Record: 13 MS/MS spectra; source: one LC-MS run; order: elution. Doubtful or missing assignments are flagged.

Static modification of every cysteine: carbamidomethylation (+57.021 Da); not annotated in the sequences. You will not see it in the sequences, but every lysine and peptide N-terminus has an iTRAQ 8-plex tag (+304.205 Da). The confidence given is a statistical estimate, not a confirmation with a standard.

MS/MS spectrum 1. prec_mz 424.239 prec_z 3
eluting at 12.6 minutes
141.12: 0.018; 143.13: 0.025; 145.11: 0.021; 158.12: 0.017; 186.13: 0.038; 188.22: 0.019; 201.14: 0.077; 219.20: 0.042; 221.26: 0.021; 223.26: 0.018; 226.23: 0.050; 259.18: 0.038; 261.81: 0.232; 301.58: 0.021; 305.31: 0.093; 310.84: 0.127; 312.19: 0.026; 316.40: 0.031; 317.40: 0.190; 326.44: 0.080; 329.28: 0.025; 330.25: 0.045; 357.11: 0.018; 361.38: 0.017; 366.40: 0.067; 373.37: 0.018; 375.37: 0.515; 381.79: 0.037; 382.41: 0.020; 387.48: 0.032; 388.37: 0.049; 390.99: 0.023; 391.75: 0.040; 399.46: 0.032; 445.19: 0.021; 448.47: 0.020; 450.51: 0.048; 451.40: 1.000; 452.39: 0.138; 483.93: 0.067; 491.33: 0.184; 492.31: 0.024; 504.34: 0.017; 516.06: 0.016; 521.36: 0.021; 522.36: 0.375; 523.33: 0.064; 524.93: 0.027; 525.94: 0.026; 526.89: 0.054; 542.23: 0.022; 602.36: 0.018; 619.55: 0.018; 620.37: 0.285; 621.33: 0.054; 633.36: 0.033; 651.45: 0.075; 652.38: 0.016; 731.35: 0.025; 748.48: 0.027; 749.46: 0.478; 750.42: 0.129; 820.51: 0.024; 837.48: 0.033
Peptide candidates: none found
Precursor neutral mass: 1269.695 Da

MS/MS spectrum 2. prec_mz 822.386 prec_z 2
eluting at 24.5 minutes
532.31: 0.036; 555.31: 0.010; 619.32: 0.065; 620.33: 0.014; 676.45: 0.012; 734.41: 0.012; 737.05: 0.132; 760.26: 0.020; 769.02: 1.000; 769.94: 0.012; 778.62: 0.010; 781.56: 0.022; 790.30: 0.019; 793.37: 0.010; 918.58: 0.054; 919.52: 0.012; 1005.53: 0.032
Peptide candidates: not identified
Precursor neutral mass: 1642.757 Da

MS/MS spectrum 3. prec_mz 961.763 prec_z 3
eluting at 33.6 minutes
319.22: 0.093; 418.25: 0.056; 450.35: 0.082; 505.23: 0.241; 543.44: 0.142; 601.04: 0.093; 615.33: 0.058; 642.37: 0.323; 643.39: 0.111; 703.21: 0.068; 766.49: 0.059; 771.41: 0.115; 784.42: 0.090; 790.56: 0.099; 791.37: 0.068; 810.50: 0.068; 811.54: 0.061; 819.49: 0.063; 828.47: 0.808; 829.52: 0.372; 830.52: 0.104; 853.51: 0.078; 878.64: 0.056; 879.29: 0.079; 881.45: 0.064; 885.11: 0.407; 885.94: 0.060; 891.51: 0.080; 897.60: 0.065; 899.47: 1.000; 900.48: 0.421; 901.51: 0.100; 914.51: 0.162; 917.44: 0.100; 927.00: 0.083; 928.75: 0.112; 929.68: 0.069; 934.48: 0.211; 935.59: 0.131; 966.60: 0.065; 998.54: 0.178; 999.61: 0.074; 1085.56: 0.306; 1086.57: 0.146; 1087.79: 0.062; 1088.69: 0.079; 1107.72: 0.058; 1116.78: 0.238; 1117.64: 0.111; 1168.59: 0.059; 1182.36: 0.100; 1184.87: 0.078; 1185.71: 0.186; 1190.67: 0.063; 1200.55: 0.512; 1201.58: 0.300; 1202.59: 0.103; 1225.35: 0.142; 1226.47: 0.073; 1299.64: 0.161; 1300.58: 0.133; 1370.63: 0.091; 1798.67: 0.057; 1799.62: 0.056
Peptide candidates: unassigned
Precursor neutral mass: 2882.267 Da

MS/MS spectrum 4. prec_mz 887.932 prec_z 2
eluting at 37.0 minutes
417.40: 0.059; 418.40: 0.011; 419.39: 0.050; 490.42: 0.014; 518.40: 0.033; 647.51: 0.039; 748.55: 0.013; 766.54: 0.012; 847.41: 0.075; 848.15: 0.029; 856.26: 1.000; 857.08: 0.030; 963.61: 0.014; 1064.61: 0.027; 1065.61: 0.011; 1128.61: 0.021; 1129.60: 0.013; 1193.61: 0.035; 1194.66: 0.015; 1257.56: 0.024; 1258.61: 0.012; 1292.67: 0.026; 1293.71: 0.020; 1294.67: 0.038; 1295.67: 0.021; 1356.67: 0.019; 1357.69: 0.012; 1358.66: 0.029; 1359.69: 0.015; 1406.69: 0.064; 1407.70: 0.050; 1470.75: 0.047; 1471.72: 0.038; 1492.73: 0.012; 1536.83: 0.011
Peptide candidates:
1. NVETM[+15.9949]NYADIER: 0.90
Molecular formula: C67[13C]7H119N20[15N]O27S
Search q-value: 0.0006
Precursor neutral mass: 1773.849 Da
Residues the ladder does not order: T4-D9, E11-R12
Annotation: 417.40 y3 | 419.39 b1 | 647.51 b3 | 1471.72 b10 | 518.40 b2 | 1358.66 b9 | 1257.56 y10 | 1128.61 y9 | 1359.69 b9 iso1 | 490.42 a2 | 1129.60 y9 iso1 | 1258.61 y10 iso1 | 418.40 y3 iso1

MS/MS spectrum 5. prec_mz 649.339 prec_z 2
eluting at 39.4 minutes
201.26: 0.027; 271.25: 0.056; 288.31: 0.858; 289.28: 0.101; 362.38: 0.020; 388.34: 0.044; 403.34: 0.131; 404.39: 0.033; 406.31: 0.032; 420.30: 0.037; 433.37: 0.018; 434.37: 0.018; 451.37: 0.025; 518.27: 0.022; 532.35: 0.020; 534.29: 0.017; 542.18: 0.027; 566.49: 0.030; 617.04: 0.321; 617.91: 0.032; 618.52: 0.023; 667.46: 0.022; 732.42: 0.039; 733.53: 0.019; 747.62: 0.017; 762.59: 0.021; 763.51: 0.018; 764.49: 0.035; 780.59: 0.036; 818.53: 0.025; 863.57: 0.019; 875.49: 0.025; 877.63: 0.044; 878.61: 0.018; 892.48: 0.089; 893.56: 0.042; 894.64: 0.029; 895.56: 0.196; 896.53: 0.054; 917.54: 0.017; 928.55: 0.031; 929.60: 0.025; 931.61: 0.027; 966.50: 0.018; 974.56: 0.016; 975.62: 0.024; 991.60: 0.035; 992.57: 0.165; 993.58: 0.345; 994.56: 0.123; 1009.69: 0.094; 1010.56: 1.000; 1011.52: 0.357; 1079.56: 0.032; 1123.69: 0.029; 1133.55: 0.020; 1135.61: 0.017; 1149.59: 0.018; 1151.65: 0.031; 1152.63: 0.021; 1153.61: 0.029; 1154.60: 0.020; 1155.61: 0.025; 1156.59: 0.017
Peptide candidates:
1. TCTLDDLR: 0.99
Molecular formula: C46[13C]7H92N15[15N]O19S
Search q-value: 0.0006
Precursor neutral mass: 1296.663 Da
Residues the ladder does not order: none
Annotation: 1010.56 b6 | 288.31 y2 | 1011.52 b6 iso1 | 895.56 b5 | 992.57 b6-H2O | 403.34 y3 | 892.48 y7 | 271.25 y2-NH3 | 896.53 b5 iso1 | 877.63 b5-H2O | 893.56 y7 iso1 | 732.42 y6 | 780.59 b4 | 404.39 y3 iso1 | 406.31 b1 | 566.49 b2 | 1123.69 b7 | 875.49 y7-NH3 | 518.27 y4 | 667.46 b3 | 762.59 b4-H2O | 733.53 y6 iso1 | 878.61 b5-H2O iso1

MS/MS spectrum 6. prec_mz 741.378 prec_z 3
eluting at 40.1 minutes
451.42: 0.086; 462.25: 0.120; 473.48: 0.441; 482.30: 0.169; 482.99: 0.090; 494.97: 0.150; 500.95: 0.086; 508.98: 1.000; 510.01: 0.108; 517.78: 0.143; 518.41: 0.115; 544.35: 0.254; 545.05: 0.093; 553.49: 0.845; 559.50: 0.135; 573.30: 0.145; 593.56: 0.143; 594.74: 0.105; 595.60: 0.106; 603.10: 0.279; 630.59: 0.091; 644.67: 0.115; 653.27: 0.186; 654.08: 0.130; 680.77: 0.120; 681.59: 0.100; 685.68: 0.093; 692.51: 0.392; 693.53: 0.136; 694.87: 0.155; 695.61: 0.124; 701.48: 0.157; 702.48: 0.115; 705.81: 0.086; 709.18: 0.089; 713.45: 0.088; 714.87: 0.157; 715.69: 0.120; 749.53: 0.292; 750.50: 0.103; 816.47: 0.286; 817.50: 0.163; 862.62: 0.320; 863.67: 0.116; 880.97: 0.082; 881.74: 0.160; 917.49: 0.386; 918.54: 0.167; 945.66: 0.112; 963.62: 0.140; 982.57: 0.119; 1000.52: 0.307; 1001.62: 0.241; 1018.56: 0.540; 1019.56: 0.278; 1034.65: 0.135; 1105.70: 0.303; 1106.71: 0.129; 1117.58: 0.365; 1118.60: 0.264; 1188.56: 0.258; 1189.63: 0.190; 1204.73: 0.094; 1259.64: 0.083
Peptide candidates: no reliable match
Precursor neutral mass: 2221.112 Da

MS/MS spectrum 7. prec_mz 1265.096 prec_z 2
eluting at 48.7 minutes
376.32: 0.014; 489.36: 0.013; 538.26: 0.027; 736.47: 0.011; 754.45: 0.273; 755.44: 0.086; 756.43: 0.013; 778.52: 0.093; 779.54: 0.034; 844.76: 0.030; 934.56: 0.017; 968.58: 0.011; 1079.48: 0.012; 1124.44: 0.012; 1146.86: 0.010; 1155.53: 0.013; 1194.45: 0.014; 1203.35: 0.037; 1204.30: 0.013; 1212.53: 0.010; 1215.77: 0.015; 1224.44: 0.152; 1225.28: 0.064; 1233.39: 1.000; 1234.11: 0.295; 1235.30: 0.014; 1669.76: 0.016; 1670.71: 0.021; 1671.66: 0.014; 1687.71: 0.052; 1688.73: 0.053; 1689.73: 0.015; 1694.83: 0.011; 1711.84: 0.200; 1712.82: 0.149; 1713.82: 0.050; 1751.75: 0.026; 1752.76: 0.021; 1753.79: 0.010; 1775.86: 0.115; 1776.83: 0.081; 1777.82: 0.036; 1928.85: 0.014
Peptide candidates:
1. AISSDM[+15.9949]FFGREVDSEYEAR: 0.90
Molecular formula: C102[13C]7H165N28[15N]O38S
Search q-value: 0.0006
Precursor neutral mass: 2528.177 Da
Residues the ladder does not order: A1-I2, S3-D5, M6-D13, S14-E15, Y16-R19
Annotation: 754.45 y6 | 1775.86 b13 | 778.52 b5 | 755.44 y6 iso1 | 1776.83 b13 iso1 | 779.54 b5 iso1 | 538.26 y4 | 1751.75 y14 | 1752.76 y14 iso1 | 489.36 b2 | 1079.48 y9-H2O

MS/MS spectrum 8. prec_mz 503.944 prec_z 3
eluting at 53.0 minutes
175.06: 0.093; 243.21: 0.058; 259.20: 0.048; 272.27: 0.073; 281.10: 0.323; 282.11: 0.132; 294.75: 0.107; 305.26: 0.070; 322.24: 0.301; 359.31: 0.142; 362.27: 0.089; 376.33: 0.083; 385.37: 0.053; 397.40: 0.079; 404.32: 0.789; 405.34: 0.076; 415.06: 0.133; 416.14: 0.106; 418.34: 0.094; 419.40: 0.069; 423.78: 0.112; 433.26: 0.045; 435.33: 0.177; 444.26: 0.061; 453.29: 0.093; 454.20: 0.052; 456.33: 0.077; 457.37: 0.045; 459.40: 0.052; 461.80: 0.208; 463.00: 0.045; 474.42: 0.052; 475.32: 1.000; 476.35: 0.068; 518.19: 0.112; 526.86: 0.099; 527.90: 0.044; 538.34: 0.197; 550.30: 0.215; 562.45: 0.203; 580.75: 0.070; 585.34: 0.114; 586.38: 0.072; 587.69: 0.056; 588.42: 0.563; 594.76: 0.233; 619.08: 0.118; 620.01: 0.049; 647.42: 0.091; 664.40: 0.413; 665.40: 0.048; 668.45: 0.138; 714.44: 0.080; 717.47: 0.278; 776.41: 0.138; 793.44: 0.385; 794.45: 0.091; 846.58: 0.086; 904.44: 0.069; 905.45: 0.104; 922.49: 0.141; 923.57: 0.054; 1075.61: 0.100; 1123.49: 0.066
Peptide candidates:
1. GLLEENDIFR: 0.99
Molecular formula: C60[13C]7H108N17[15N]O21
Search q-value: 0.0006
Precursor neutral mass: 1508.810 Da
Residues the ladder does not order: none
Annotation: 475.32 b2 | 588.42 b3 | 664.40 y5 | 793.44 y6 | 322.24 y2 | 717.47 b4 | 594.76 b8^2+ | 550.30 y4 | 461.80 y7^2+ | 538.34 b7^2+ | 435.33 y3 | 922.49 y7 | 776.41 y6-NH3 | 668.45 b9^2+ | 518.19 y8^2+ | 423.78 b5^2+ | 294.75 b3^2+ | 905.45 y7-NH3 | 1075.61 b7 | 418.34 y3-NH3 | 175.06 y1 | 794.45 y6 iso1 | 362.27 b1 | 846.58 b5 | 397.40 y6^2+ | 305.26 y2-NH3 | 904.44 y7-H2O | 476.35 b2 iso1 | 923.57 y7 iso1 | 665.40 y5 iso1

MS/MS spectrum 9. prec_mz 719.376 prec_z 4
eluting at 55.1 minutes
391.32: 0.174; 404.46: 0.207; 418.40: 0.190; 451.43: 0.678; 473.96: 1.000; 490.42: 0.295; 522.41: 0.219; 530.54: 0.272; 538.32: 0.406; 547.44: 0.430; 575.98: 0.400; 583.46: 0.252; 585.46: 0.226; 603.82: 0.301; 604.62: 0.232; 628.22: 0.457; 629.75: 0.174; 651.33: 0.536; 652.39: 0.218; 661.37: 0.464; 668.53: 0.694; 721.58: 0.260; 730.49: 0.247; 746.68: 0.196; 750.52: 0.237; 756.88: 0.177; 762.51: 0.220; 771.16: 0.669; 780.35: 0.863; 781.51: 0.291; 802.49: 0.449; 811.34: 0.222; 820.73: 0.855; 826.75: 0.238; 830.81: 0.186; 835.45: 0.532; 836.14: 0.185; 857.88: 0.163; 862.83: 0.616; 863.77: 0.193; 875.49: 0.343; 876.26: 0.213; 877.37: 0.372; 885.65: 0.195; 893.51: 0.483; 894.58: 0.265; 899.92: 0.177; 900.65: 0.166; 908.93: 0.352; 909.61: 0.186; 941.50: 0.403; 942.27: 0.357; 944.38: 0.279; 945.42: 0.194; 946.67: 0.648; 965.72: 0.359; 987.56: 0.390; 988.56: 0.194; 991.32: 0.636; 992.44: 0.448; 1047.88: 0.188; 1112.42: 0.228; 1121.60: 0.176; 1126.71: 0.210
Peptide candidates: no confident match
Precursor neutral mass: 2873.475 Da

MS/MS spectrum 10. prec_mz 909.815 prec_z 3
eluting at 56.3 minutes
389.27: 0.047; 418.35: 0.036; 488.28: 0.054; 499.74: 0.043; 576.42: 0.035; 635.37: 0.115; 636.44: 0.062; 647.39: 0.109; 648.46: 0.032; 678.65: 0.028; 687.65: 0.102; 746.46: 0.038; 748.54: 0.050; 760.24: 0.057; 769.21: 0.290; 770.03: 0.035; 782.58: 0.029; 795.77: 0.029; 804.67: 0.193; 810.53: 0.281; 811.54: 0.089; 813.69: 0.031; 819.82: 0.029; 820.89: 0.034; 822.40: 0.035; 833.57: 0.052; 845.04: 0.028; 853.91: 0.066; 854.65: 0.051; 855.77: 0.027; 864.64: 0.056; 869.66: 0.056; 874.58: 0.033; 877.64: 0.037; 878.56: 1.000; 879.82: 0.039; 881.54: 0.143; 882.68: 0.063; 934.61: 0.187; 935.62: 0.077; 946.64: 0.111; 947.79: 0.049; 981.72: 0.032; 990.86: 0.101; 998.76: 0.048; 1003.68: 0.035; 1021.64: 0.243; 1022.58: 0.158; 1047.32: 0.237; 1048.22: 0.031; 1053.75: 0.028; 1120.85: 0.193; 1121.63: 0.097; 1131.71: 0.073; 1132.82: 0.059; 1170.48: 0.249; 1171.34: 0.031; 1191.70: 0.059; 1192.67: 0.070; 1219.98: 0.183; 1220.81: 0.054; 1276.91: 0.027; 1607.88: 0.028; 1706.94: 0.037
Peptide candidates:
1. GTIQELGQNQYAVSGEIFVVDR: 0.99
Molecular formula: C113[13C]7H191N32[15N]O39
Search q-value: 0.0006
Precursor neutral mass: 2726.423 Da
Residues the ladder does not order: G1-I3, Q4-E5, G7-Q8, N9-Q10, D21-R22
Annotation: 769.21 b11^2+ | 1170.48 b19^2+ | 1021.64 y9 | 1047.32 b17^2+ | 1120.85 b18^2+ | 804.67 b12^2+ | 934.61 y8 | 1219.98 b20^2+ | 1022.58 y9 iso1 | 635.37 y5 | 946.64 b6 | 687.65 b10^2+ | 990.86 b16^2+ | 935.62 y8 iso1 | 1131.71 b8 | 636.44 y5 iso1 | 1132.82 b8 iso1 | 1191.70 y11 | 488.28 y4 | 833.57 b5 | 748.54 y6 | 947.79 b6 iso1 | 389.27 y3 | 1706.94 b13 | 877.64 y7 | 576.42 b3 | 981.72 b16-H2O^2+ | 845.04 b13-H2O^2+ | 1607.88 b12

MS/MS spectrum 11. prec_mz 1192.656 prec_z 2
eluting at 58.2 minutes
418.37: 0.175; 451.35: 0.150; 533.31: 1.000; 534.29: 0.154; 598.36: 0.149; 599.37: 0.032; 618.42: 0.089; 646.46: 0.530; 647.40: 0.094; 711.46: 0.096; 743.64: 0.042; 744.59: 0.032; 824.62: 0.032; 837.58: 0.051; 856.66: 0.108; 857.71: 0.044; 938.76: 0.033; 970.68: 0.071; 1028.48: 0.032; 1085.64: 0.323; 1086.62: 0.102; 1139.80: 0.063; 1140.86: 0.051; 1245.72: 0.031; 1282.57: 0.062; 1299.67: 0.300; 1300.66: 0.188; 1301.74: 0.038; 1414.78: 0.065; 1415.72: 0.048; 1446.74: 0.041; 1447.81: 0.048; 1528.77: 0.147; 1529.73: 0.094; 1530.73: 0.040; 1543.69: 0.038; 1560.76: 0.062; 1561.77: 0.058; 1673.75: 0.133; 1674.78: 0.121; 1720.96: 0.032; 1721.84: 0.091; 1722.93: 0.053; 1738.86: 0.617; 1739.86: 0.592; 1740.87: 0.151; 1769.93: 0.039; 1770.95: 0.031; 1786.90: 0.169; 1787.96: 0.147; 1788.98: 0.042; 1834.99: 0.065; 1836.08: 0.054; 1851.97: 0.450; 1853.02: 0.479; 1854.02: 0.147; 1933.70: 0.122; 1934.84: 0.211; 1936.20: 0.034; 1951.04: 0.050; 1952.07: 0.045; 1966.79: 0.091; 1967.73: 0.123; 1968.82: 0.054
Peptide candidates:
1. LDLPINDCSNNLLFK: 0.99
Molecular formula: C92[13C]14H174N26[15N]2O31S
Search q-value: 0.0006
Precursor neutral mass: 2383.297 Da
Residues the ladder does not order: S9-N10
Annotation: 533.31 b2 | 1738.86 y12 | 1739.86 y12 iso1 | 646.46 b3 | 1853.02 y13 iso1 | 1851.97 y13 | 1085.64 b7 | 1299.67 y8 | 1300.66 y8 iso1 | 418.37 b1 | 1786.90 b13 | 534.29 b2 iso1 | 451.35 y1 | 598.36 y2 | 1787.96 b13 iso1 | 1528.77 y10 | 1673.75 b12 | 1674.78 b12 iso1 | 856.66 b5 | 1086.62 b7 iso1 | 711.46 y3 | 1529.73 y10 iso1 | 647.40 b3 iso1 | 1721.84 y12-NH3 | 618.42 a3 | 970.68 b6 | 1834.99 y13-NH3 | 1414.78 y9 | 1139.80 y7 | 1282.57 y8-NH3 | 1560.76 b11 | 1561.77 b11 iso1 | 1836.08 y13-NH3 iso1 | 1722.93 y12-NH3 iso1 | 1140.86 y7 iso1 | 1415.72 y9 iso1 | 857.71 b5 iso1 | 743.64 b4 | 1446.74 b10 | 1769.93 b13-NH3 | 1543.69 b11-NH3 | 938.76 y5 | 824.62 y4 | 599.37 y2 iso1 | 1720.96 y12-H2O | 1245.72 b8 | 1770.95 b13-NH3 iso1

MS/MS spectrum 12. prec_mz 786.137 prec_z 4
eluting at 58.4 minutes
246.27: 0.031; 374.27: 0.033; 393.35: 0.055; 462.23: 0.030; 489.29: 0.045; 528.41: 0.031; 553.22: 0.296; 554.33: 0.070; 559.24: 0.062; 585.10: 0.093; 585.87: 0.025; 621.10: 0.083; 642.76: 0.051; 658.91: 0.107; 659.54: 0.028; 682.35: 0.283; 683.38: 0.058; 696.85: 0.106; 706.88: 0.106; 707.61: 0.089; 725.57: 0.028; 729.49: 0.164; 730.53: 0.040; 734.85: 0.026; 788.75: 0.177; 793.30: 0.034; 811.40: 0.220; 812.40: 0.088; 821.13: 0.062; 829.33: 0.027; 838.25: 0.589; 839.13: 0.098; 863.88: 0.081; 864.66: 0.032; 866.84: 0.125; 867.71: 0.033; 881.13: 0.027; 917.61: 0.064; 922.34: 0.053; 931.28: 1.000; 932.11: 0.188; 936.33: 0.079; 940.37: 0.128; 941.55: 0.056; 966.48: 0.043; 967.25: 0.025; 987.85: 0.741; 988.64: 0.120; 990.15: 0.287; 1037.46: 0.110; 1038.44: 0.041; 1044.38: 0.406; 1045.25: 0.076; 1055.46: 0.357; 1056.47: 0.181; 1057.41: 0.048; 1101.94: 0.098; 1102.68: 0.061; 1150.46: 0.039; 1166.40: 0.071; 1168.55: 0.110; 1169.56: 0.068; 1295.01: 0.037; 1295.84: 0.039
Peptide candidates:
1. KGEFVNEYVGELIDEEECM[+15.9949]AR: 0.99
Molecular formula: C121[13C]14H213N33[15N]2O46S2
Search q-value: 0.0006
Precursor neutral mass: 3140.519 Da
Residues the ladder does not order: K1-E7, A20-R21
Annotation: 931.28 b11^2+ | 987.85 b12^2+ | 838.25 b9^2+ | 1044.38 b13^2+ | 1055.46 y8 | 553.22 y4 | 682.35 y5 | 811.40 y6 | 1056.47 y8 iso1 | 788.75 b8^2+ | 940.37 y7 | 866.84 b10^2+ | 1168.55 y9 | 1037.46 y8-H2O | 696.85 y11-H2O^2+ | 706.88 b7^2+ | 1101.94 b14^2+ | 585.10 y9^2+ | 812.40 y6 iso1 | 554.33 y4 iso1 | 1169.56 y9 iso1 | 683.38 y5 iso1 | 941.55 y7 iso1 | 393.35 y3 | 1150.46 y9-H2O | 793.30 y6-H2O | 528.41 y8^2+ | 246.27 y2

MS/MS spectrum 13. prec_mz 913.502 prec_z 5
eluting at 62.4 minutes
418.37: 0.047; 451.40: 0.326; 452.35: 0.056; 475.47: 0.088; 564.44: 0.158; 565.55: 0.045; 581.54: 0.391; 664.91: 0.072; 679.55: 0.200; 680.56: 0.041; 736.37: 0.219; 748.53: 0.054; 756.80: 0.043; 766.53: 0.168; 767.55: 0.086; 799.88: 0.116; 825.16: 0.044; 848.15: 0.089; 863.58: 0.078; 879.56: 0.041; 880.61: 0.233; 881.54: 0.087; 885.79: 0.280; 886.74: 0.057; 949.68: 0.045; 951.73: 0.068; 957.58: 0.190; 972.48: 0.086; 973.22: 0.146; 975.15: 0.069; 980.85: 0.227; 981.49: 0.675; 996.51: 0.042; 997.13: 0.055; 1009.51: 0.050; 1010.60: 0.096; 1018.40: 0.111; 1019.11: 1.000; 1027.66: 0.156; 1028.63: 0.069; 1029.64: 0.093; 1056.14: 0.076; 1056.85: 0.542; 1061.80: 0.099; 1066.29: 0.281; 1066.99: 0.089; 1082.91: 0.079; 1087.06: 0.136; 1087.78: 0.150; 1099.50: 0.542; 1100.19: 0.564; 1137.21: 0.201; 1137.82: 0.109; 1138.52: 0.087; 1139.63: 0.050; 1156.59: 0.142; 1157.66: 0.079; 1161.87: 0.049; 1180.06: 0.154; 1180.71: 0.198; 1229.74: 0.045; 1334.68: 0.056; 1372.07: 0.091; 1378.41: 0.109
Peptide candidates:
1. IVKPNGEKPDEFESGISQALLELEM[+15.9949]NSDLK: 0.99
Molecular formula: C173[13C]28H332N48[15N]4O64S
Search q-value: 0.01
Precursor neutral mass: 4562.474 Da
Residues the ladder does not order: V2-K3, P4-A19, L21-L23
Annotation: 451.40 y1 | 880.61 y5 | 980.85 b19^3+ | 679.55 y3 | 766.53 y4 | 564.44 y2 | 1027.66 y6 | 1180.06 b24^3+ | 1156.59 y7 | 1018.40 b20^3+ | 1010.60 y6-NH3 | 1372.07 b29^3+ | 475.47 b3^2+ | 881.54 y5 iso1 | 767.55 y4 iso1 | 1157.66 y7 iso1 | 863.58 y5-NH3 | 1028.63 y6 iso1 | 452.35 y1 iso1 | 748.53 y4-H2O | 1009.51 y6-H2O | 418.37 b1 | 565.55 y2 iso1 | 949.68 b3 | 680.56 y3 iso1

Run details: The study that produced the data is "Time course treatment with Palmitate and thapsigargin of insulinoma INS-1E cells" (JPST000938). Biological source: Rattus rattus. Sample details: material: INS-1E insulinoma cells; strain: INS-1E. Proteins were subjected to digestion with trypsin. Mass spectrometer LTQ Orbitrap Velos, fragmentation CID. Fragment tolerance: 0.5 m/z.